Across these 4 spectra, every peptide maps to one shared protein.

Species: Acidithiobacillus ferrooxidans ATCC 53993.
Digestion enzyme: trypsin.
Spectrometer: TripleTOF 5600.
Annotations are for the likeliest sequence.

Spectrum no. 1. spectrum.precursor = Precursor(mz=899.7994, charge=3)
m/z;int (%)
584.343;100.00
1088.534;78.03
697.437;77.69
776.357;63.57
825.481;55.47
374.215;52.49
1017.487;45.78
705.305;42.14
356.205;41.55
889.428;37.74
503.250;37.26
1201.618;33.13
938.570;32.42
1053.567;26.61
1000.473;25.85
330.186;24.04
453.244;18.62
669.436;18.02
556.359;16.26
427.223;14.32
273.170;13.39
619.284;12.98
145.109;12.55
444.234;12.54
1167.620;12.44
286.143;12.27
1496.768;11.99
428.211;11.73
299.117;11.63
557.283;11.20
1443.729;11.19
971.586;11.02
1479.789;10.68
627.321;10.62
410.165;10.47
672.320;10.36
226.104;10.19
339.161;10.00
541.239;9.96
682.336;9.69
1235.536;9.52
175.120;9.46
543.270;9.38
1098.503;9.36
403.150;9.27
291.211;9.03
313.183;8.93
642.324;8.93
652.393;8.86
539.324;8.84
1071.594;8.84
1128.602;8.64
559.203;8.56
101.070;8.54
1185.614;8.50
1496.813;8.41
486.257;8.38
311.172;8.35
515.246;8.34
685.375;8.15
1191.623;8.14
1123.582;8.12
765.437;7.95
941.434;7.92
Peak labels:
- Imm-Q, 101.070
- whole tag, 145.109
- y1, 175.120
- b2, 273.170
- internal QLA, 313.183
- b3-H2O, 356.205
- b3, 374.215
- y4, 503.250
- a5, 556.359
- b5, 584.343
- a6, 669.436
- b6, 697.437
- y6, 705.305
- y7, 776.357
- b7, 825.481
- y8, 889.428
- b8, 938.570
- y9-NH3, 1000.473
- y9, 1017.487
- y10, 1088.534
- b10, 1167.620
- y11, 1201.618
- y13, 1443.729
- b13, 1496.768
ID: [+144.1021]-AGTPLIQIDNSNQLAQLASDEAQR [0.98]

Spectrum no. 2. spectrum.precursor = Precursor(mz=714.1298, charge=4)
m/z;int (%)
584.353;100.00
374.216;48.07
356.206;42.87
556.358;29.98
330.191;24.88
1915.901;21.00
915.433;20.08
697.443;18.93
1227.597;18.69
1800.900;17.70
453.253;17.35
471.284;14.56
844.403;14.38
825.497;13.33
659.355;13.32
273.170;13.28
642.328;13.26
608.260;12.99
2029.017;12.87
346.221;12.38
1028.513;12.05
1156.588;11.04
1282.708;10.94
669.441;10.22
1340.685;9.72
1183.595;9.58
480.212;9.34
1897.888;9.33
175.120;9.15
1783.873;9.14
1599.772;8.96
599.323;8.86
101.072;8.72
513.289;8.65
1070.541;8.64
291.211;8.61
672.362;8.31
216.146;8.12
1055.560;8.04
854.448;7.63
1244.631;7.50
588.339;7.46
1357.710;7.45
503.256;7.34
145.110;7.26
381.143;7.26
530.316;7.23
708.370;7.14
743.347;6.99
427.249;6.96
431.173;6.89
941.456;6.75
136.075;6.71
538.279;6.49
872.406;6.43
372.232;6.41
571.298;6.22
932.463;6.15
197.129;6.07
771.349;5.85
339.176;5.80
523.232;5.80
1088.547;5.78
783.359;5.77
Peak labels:
- Imm-Q, 101.072
- whole tag, 145.110
- y1, 175.120
- b1, 216.146
- b2, 273.170
- a3, 346.221
- b3-H2O, 356.206
- b3, 374.216
- b4-H2O, 453.253
- y4-NH3, 513.289
- y4, 530.316
- a5, 556.358
- b5, 584.353
- y5-NH3, 642.328
- y5, 659.355
- a6, 669.441
- b6, 697.443
- b7, 825.497
- y7-NH3, 844.403
- y8-NH3, 915.433
- y8, 932.463
- y9-NH3, 1028.513
- y19-NH3(2+), 1070.541
- y10-NH3, 1156.588
- y21-NH3(2+), 1183.595
- y11-NH3, 1227.597
- y11, 1244.631
- y12-NH3, 1340.685
- y12, 1357.710
- y16-NH3, 1783.873
- y16, 1800.900
- y17-H2O, 1897.888
- y17, 1915.901
- y18, 2029.017
ID: [+144.1021]-AGTPLIQIDNSNQLAQLASDEAQRR [0.99]

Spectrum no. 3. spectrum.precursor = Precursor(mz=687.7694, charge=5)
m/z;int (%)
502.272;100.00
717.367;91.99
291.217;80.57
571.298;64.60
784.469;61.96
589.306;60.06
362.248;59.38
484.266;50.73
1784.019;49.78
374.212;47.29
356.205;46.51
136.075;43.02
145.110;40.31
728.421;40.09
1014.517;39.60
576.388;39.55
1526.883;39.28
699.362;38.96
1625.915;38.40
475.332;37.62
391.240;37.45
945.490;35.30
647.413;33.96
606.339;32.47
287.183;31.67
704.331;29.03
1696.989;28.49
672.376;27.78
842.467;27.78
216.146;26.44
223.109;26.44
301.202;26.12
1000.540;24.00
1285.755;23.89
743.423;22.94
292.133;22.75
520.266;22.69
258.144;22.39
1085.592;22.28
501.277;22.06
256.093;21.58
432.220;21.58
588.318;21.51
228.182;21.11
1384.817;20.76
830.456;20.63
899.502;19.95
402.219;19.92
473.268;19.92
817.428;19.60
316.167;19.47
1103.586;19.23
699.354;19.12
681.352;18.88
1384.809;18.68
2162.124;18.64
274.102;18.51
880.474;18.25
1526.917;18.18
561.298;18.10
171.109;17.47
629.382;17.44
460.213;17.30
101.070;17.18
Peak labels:
- Imm-Q, 101.070
- Imm-Y, 136.075
- whole tag, 145.110
- b1, 216.146
- internal DSA-H2O, 256.093
- internal SAV, 258.144
- internal DSA, 274.102
- b2, 287.183
- y1, 291.217
- b3-H2O, 356.205
- y2, 362.248
- b3, 374.212
- y3, 475.332
- b4-H2O, 484.266
- b4, 502.272
- b5-H2O, 571.298
- y4, 576.388
- b5, 589.306
- y5, 647.413
- b6-H2O, 699.354
- b6, 717.367
- y11(2+), 728.421
- y6, 784.469
- b7, 830.456
- y7, 899.502
- b8, 945.490
- b9-H2O, 1014.517
- y9, 1285.755
- y10, 1384.817
- y12, 1526.883
- y14, 1696.989
- y15, 1784.019
ID: [+144.1021]-AASQSQLDSAVASYQSAVAAVK[+144.1021]NDHATLAK[+144.1021] [0.99]

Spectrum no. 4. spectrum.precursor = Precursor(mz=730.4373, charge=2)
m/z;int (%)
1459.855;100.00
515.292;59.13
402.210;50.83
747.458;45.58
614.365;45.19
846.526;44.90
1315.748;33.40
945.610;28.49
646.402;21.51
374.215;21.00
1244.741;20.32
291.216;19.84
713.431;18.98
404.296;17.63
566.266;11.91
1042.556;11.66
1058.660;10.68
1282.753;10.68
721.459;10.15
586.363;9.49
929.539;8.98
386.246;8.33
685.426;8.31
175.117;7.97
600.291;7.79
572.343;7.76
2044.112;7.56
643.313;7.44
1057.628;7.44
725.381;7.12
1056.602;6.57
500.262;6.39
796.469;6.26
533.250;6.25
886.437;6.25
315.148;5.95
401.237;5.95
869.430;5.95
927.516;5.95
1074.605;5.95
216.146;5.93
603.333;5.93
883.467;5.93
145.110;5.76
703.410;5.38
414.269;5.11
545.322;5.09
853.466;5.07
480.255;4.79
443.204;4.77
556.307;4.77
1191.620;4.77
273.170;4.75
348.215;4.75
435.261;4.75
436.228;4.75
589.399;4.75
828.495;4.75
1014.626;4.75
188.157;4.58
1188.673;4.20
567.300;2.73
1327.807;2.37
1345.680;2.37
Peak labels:
- whole tag, 145.110
- b1, 216.146
- b2, 273.170
- y1, 291.216
- a3, 374.215
- b3, 402.210
- y2, 404.296
- b4, 515.292
- y4-NH3, 572.343
- b5, 614.365
- y5, 646.402
- b6, 713.431
- y6, 747.458
- b7-H2O, 796.469
- y7-H2O, 828.495
- y7, 846.526
- y9, 1058.660
- y11, 1244.741
ID: [+144.1021]-AGELVVTGGQIK[+144.1021] [0.99]

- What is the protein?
  Efflux RND transporter periplasmic adaptor subunit (DN052_00080, A0A2W1K4W2).

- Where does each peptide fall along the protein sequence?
  AGTPLIQIDNSNQLAQLASDEAQR (93-116), AGTPLIQIDNSNQLAQLASDEAQRR (93-117), AASQSQLDSAVASYQSAVAAVKNDHATLAK (134-163), AGELVVTGGQIK (337-348).

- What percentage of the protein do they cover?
  67 of 363 residues, which is 18%.